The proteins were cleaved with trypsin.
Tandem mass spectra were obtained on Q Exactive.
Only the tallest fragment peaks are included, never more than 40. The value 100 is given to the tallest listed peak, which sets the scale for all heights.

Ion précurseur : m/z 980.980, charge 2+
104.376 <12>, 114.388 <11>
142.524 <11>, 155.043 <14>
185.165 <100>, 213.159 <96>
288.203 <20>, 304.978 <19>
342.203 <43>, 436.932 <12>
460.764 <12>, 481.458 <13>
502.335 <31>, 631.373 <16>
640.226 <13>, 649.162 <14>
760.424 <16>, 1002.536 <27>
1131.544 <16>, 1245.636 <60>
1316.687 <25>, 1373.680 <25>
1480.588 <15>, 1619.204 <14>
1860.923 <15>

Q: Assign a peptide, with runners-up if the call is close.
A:
* VLEMDGANEELEETILR	0.99

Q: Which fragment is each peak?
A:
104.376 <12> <?>, 114.388 <11> <?>
142.524 <11> <?>, 155.043 <14> <?>
185.165 <100> <a2>, 213.159 <96> <b2>
288.203 <20> <y2>, 304.978 <19> <?>
342.203 <43> <b3>, 436.932 <12> <?>
460.764 <12> <?>, 481.458 <13> <?>
502.335 <31> <y4>, 631.373 <16> <y5>
640.226 <13> <?>, 649.162 <14> <?>
760.424 <16> <y6>, 1002.536 <27> <y8>
1131.544 <16> <?>, 1245.636 <60> <y10>
1316.687 <25> <y11>, 1373.680 <25> <y12>
1480.588 <15> <?>, 1619.204 <14> <?>
1860.923 <15> <?>

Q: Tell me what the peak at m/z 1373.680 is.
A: m/z 1373.680 is labelled y12, which refers to the last 12 residues (GANEELEETILR), charge 1+.

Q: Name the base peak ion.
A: The peak at m/z 185.165 comes from a2, that is, the first 2 residues (VL), charge 1+, minus CO.